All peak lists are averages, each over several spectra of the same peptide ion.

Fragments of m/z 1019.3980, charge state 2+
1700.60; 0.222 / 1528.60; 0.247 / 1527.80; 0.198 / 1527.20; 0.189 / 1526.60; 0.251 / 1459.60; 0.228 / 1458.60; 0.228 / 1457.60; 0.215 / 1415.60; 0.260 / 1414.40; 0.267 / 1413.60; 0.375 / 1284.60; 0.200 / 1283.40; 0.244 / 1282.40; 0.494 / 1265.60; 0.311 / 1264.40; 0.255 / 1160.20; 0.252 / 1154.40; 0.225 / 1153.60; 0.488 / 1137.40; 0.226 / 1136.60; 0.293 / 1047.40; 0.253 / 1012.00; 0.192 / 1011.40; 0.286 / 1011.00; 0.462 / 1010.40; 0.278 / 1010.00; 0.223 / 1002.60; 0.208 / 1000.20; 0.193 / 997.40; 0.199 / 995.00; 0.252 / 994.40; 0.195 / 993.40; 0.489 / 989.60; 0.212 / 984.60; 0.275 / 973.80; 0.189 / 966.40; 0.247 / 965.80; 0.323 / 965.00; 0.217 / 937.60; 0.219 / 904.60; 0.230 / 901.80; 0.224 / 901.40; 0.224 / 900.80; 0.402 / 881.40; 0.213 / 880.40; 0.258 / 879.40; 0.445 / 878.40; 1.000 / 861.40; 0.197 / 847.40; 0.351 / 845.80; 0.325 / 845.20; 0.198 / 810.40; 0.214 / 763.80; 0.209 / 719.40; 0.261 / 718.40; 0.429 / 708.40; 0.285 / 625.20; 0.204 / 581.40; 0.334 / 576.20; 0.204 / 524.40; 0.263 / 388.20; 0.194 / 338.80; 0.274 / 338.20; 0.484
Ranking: {"GYQYLMEC[Carbamidomethyl]DC[Carbamidomethyl]HGGEYR": "almost certain"}
Modified residues: carbamidomethylation on C8 and carbamidomethylation on C10; Chemical formula: C85H120N24O29S3; Theoretical neutral mass: 2036.7815 Da; Explained intensity: 45%; Cleavages seen: 11 of 15; Order not fixed by the main ion series: G1-Q3, G13-E14, Y15-R16
Assignments: 338.20 -> y(2) | 524.40 -> y(4) | 581.40 -> y(5) | 625.20 -> b(5) | 718.40 -> y(6) | 719.40 -> y(6) iso1 | 763.80 -> y(12) 2+ | 845.80 -> y(13) 2+ | 861.40 -> y(7)-NH3 | 878.40 -> y(7) | 879.40 -> y(7) iso1 | 993.40 -> y(8) | 994.40 -> y(8) iso1 | 1010.40 -> p-H2O 2+ | 1153.60 -> y(9) | 1154.40 -> y(9) iso1 | 1282.40 -> y(10) | 1283.40 -> y(10) iso1 | 1413.60 -> y(11) | 1414.40 -> y(11) iso1 | 1457.60 -> b(11) | 1458.60 -> b(11) iso1 | 1526.60 -> y(12) | 1700.60 -> b(14)

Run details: Derived from Danio rerio. The experiment used CID for fragmentation. Low-resolution MS/MS; allow 0.5 m/z on fragment masses.